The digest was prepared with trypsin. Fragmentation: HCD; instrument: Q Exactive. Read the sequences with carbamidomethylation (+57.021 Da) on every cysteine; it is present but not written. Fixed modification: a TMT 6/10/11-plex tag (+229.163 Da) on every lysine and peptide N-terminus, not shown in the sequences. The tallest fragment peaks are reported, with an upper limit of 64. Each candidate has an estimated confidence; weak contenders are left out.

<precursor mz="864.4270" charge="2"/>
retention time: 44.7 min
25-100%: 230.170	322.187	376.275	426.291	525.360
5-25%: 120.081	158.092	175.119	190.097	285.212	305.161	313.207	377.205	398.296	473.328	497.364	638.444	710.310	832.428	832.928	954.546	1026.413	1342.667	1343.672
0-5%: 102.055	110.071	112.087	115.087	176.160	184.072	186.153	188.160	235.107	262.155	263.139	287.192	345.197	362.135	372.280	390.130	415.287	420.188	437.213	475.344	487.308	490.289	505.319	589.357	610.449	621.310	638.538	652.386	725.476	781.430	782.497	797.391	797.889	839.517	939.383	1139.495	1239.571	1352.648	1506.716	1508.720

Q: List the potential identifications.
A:
* M[+15.9949]LVISGGDGSEDFR, 0.99

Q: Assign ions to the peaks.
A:
* 175.119 = y_1
* 322.187 = y_2
* 437.213 = y_3
* 710.310 = y_6
* 939.383 = y_9
* 1026.413 = y_10
* 1139.495 = y_11
* 377.205 = b_1
* 490.289 = b_2
* 589.357 = b_3
* 158.092 = y_1-17
* 305.161 = y_2-17
* 420.188 = y_3-17
* 426.291 = b_2-64
* 525.360 = b_3-64
* 638.444 = b_4-64
* 725.476 = b_5-64
* 782.497 = b_6-64
* 839.517 = b_7-64
* 954.546 = b_8-64
* 1342.667 = b_12-64
* 832.428 = parent-64(2+)
* 102.055 = Imm-E
* 112.087 = Imm-R-17
* 120.081 = Imm-F
* 230.170 = cleaved tag
* 832.928 = parent-64(2+) 13C
* 1343.672 = b_12-64 13C

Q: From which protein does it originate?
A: Rho guanine nucleotide exchange factor 17 (Arhgef17, Q80U35), residues 2018 to 2031.

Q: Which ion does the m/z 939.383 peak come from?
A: That's y_9 at m/z 939.383, in other words the last 9 residues (GGDGSEDFR), charge 1+.

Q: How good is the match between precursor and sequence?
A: theoretical_mz=864.4272; error=-0.3 ppm.